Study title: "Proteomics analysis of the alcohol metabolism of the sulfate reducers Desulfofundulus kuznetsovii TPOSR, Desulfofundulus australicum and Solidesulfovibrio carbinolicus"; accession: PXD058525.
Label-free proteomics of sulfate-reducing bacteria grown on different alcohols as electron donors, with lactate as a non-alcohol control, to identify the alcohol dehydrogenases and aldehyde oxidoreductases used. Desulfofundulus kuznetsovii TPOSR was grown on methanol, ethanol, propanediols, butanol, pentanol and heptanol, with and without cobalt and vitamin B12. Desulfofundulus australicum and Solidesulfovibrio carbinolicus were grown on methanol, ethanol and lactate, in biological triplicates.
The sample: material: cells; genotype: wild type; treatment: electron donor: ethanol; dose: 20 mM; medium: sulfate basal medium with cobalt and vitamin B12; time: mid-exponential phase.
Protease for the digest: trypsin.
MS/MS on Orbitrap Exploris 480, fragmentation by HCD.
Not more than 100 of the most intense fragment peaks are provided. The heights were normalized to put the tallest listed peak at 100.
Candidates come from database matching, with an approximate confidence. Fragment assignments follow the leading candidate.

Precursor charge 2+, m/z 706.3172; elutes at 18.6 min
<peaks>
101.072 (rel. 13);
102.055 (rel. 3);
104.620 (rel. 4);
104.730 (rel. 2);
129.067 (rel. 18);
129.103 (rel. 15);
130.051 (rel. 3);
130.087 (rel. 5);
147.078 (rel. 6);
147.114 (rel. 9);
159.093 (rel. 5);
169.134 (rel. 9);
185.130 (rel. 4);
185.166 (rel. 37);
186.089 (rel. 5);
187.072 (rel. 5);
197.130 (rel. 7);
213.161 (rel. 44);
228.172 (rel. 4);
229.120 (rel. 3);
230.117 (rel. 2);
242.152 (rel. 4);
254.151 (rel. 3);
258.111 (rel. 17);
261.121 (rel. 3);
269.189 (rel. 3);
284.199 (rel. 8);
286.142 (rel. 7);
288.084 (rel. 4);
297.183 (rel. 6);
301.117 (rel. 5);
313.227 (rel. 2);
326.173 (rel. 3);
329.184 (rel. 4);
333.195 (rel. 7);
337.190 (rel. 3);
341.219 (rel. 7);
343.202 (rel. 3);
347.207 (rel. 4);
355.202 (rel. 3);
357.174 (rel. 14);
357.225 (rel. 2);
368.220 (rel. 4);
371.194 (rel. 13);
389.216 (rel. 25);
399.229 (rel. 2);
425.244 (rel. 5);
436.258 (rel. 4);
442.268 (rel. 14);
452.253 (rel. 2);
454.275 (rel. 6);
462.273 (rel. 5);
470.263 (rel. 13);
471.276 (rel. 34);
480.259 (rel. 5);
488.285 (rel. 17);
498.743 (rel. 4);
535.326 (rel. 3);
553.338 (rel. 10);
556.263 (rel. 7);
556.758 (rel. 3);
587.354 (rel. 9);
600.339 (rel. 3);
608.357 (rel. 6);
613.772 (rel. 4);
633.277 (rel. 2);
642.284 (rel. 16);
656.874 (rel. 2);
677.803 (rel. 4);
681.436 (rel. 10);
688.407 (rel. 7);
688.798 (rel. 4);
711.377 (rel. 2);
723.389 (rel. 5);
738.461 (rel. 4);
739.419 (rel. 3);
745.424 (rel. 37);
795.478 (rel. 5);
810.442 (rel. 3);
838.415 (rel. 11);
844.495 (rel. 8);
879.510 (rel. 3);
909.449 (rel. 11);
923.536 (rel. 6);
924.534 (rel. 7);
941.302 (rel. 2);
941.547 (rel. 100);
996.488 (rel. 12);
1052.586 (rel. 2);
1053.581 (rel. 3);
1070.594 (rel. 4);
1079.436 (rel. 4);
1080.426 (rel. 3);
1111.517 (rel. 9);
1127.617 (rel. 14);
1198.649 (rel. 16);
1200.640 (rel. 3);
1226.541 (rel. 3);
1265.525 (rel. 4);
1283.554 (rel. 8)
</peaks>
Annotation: 147.114: y1 | 333.195: y2 | 480.259: y3 | 608.357: y4 | 723.389: y5 | 838.415: y6 | 909.449: y7 | 996.488: y8 | 498.743: y8 2+ | 1111.517: y9 | 556.263: y9 2+ | 1226.541: y10 | 613.772: y10 2+ | 1283.554: y11 | 642.284: y11 2+ | 677.803: y12 2+ | 129.067: b2 | 186.089: b3 | 301.117: b4 | 1079.436: b11 | 1265.525: b12 | 129.103: y1-H2O | 130.087: y1-NH3 | 633.277: y11-H2O 2+ | 101.072: a2 | 288.084: int(GDD) | 159.093: imm(W)
Ranked matches:
* GAGDDSADDKFWK (near certain, 99%)
Modifications: none
Molecular formula: C61H86N16O23
Theoretical neutral mass: 1410.6052 Da
Precursor mass error: +10.4 ppm
Matched intensity: 24%
Bond coverage: 12 of 12
Source protein: sulfate adenylyltransferase (sat, A0A4P6HMC6)
Observed mass: 1410.620 Da
Residues whose order the peaks leave open: none
Probable second peptide in the scan: VLAGEPVGTVVKGGQ (2+), giving 147.078: y1 | 213.161: b2 | 261.121: y3 | 284.199: b3 | 341.219: b4 | 389.216: y4 | 470.263: b5 | 488.285: y5 | 587.354: y6 | 688.407: y7 | 745.424: y8 | 844.495: y9 | 941.547: y10 | 1070.594: y11 | 1127.617: y12 | 1198.649: y13